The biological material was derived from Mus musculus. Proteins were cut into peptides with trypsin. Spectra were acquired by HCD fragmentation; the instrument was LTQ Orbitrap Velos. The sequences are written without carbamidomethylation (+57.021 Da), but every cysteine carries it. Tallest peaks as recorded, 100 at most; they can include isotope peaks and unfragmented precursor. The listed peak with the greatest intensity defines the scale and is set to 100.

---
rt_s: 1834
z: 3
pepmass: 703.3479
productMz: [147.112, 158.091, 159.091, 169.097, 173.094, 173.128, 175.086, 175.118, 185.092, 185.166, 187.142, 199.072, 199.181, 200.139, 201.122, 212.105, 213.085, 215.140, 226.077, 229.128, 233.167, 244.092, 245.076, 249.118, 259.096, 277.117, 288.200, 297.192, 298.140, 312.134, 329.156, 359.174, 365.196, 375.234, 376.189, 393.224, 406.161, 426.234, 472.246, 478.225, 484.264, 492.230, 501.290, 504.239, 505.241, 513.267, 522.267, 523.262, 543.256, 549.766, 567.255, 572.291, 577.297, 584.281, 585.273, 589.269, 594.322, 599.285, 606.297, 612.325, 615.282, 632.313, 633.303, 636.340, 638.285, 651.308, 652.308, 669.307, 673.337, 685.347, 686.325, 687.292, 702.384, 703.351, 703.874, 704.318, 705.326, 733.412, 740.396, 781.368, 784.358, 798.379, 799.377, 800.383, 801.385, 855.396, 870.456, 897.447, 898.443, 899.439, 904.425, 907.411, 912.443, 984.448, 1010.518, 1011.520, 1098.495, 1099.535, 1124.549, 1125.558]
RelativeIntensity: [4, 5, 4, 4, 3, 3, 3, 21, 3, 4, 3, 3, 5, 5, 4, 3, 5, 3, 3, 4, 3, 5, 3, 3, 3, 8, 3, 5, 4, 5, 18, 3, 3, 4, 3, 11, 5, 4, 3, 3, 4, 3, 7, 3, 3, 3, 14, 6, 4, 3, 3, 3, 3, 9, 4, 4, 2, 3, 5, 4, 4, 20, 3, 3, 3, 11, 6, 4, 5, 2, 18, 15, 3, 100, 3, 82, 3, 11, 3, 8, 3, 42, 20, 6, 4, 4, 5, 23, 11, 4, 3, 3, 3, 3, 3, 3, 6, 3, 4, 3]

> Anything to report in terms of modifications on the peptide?
No, nothing to report.

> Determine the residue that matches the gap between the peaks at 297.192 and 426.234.
That is a gap of 129.042, so it matches glutamate (E) (residue mass 129.043).

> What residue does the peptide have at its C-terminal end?
Arginine (R).

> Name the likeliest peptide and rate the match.
PAKESVQDENLVFEEFAR 0.99

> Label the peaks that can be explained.
158.09 (y1-NH3), 169.10 (b2), 175.12 (y1), 229.13 (y2-NH3), 297.19 (b3), 393.22 (y3), 406.16 (internal FEE), 426.23 (b4), 513.27 (b5), 522.27 (y4), 549.77 (b10++), 594.32 (b6-H2O), 606.30 (b11++), 612.33 (b6), 633.30 (y5-H2O), 651.31 (y5), 652.31 (y5 M+1), 703.35 (prec+++), 740.40 (b7), 798.38 (y6), 799.38 (y6 M+1), 800.38 (y6 M+2), 801.39 (y6 M+3), 897.45 (y7), 898.44 (y7 M+1), 899.44 (y7 M+2), 984.45 (b9), 1010.52 (y8), 1011.52 (y8 M+1), 1098.50 (b10), 1124.55 (y9), 1125.56 (y9 M+1)

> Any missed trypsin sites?
1 missed: after K3.